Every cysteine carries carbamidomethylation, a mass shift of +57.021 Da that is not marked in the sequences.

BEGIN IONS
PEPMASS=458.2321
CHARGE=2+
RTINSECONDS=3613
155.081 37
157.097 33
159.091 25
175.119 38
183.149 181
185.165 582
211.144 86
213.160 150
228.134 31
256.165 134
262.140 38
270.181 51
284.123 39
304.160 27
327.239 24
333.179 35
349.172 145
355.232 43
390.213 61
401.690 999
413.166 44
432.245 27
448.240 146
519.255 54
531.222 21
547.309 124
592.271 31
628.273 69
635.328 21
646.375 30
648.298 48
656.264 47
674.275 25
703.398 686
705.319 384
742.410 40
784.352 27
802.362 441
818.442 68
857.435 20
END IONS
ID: IPGEEGWK
Match probability: 0.99
Not ruled out: none
Modifications: none | Bond coverage: 5 of 7 | Source protein: Uncharacterized lipoprotein aq_1262 (aq_1262, O67301) | Protein positions: 386-393 | Protein's organism: Aquifex aeolicus
Assigned peaks: 401.690 = y7(2+) | 705.319 = y6 | 183.149 = a2 | 211.144 = b2 | 390.213 = y3 | 519.255 = y4 | 648.298 = y5 | 656.264 = internal PGEEGW | 413.166 = internal PGEE | 284.123 = internal PGE | 155.081 = internal PG | 159.091 = immonium W

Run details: Sample from Aquifex aeolicus. Conditions of this sample: strain: VF5; material: cells; medium: SME mineral medium with thiosulfate under H2/CO2; time: late exponential phase; extract: total protein extract (5% SDS), S-Trap digestion. The sample was digested using trypsin. Fragmentation was carried out by HCD, with Q Exactive as the instrument.